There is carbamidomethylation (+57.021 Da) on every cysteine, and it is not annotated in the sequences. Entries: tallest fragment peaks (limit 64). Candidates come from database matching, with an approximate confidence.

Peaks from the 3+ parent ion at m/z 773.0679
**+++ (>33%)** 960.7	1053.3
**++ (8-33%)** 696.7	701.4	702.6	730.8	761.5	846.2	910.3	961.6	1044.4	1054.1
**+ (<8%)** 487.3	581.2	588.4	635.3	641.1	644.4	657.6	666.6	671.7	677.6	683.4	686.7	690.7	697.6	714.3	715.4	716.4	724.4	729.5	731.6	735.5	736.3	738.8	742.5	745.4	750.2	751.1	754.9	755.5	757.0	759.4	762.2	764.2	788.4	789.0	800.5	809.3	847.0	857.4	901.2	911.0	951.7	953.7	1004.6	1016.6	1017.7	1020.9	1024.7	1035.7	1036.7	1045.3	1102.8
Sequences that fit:
1. LVGQTQDDEGNRGFVLTLQAR (confident, 99%)
Modified residues: none | Theoretical neutral mass: 2316.1822 Da | Precursor error: -0.2 ppm | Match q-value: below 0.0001 | Species: Staphylococcus aureus | Measured neutral mass: 2316.182 Da | Order taken from the database: G10-R12, G13-F14, T17-R21
Peak assignments: 588.4 = y5 | 666.6 = y12²⁺ | 701.4 = y6 | 702.6 = y19³⁺ | 730.8 = y13²⁺ | 759.4 = b14²⁺ | 788.4 = y14²⁺ | 800.5 = y7 | 846.2 = y15²⁺ | 857.4 = b8 | 910.3 = y16²⁺ | 960.7 = y17²⁺ | 1004.6 = y9 | 1024.7 = y18²⁺ | 1044.4 = y19-H2O²⁺ or y19-NH3²⁺ | 1053.3 = y19²⁺ | 1102.8 = y20²⁺

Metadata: Sample organism: Staphylococcus aureus subsp. aureus str. Newman. Protease: trypsin. Note that fragmentation was by CID. Fragment m/z values are accurate only to about 0.5.